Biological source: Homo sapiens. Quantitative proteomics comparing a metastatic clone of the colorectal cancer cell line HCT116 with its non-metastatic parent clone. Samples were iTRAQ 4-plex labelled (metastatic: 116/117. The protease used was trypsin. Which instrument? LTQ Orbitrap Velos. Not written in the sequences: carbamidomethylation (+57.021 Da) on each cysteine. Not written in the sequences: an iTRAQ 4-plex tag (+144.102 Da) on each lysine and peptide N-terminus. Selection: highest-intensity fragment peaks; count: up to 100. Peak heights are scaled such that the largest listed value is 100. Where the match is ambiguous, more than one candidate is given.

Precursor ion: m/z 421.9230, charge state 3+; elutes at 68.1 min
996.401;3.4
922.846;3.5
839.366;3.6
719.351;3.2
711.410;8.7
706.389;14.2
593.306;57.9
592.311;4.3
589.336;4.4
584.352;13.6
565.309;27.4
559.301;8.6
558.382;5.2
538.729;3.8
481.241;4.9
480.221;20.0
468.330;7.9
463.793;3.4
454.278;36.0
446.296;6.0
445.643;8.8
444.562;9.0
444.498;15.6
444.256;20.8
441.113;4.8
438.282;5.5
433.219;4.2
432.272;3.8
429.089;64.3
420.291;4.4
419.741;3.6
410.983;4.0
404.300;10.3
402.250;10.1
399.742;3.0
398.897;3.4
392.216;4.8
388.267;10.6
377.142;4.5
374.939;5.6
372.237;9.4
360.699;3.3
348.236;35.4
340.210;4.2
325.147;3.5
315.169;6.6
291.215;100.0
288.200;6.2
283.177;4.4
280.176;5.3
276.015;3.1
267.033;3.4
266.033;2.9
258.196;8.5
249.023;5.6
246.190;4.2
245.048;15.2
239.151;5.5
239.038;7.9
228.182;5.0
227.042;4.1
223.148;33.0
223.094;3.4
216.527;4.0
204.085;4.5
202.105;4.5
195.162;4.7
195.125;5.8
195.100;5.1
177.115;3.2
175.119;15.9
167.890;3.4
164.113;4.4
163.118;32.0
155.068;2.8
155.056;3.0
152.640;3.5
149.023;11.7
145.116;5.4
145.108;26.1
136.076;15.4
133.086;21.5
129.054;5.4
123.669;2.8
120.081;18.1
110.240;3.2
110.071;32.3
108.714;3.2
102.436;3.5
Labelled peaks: 291.22 (y1), 348.24 (y2), 223.15 (y3(2+)), 480.22 (b3), 593.31 (b4), 706.39 (b5), 280.18 (a1), 565.31 (a4), 136.08 (imm. Y), 145.11 (cleaved tag)
Hits:
  YDGIILPGK (prob. 0.99)
PTMs: only the fixed ones
Formula: C54[13C]6H98N12[15N]2O15
Matched intensity: 35%
Cleavages seen: 6 of 8
Species: Homo sapiens
Order not fixed by the main ion series: Y1-G3